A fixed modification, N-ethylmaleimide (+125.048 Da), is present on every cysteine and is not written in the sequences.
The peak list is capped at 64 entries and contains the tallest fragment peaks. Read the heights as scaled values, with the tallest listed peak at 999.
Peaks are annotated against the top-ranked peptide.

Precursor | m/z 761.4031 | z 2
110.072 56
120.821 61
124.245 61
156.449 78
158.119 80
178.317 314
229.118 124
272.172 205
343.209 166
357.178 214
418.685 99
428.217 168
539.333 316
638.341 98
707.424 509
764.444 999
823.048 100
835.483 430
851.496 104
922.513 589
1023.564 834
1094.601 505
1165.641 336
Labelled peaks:
272.172,y2 +PR
343.209,y3 +A
539.333,y5 +PV
707.424,y7 +PA
764.444,y8 +G
835.483,y9 +A
922.513,y10 +S
1023.564,y11 +T
1094.601,y12 +A
1165.641,y13 +A
229.118,b2 +VE
357.178,b3 +Q
428.217,b4 +A
638.341,y14-H2O++
Candidate: VEQAATSAGPAPVAPR
Probability: 99%
Alternatives: none in contention
Mods: none
Elemental formula: C65H108N20O22
Calculated monoisotopic mass: 1520.7947 Da
Precursor error: -2.0 ppm
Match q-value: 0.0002
Measured neutral mass: 1520.792 Da
Order taken from the database: V1-E2, P10-A11, P12-V13, P15-R16

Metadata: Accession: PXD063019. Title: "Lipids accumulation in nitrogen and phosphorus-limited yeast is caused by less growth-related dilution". Organisms in this study: Yarrowia lipolytica and Rhodotorula toruloides. Sample details: strain: IFO0880; material: cells; method: label-free data-dependent acquisition, Orbitrap Fusion Lumos. Cleaved with trypsin. The method of fragmentation was HCD.